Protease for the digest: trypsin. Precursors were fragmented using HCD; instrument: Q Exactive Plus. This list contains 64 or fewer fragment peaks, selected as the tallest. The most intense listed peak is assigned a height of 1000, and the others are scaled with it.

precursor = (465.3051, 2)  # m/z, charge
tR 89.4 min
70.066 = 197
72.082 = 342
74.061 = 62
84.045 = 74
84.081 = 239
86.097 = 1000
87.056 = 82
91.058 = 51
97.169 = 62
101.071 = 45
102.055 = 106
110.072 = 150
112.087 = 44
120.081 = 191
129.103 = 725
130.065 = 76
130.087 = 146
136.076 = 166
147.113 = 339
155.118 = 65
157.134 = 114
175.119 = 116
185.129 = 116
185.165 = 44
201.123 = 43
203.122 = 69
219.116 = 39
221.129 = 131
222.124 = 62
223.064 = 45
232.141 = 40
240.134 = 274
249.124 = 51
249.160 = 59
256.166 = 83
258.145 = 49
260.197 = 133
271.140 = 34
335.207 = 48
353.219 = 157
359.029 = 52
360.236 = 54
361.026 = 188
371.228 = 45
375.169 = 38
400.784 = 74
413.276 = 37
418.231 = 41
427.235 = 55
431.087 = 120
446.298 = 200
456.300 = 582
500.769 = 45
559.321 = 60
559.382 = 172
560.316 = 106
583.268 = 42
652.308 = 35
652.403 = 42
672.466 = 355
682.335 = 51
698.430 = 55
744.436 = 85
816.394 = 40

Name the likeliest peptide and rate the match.
EKLLSVIK
P(correct): 99%

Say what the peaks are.
y1 (147.11), y2 (260.20), y4 (446.30), y5 (559.38), y6 (672.47), y7²⁺ (400.78), b2 (258.15), b3 (371.23), y1-H2O (129.10), y1-NH3 (130.09), b2-H2O (240.13), b3-H2O (353.22), b6-H2O (652.40), a1 (102.06), precursor-H2O²⁺ (456.30), int LS (201.12), int LLSV (413.28), immonium V (72.08), immonium E-H2O (84.05), immonium K-NH3 (84.08), immonium L/I (86.10)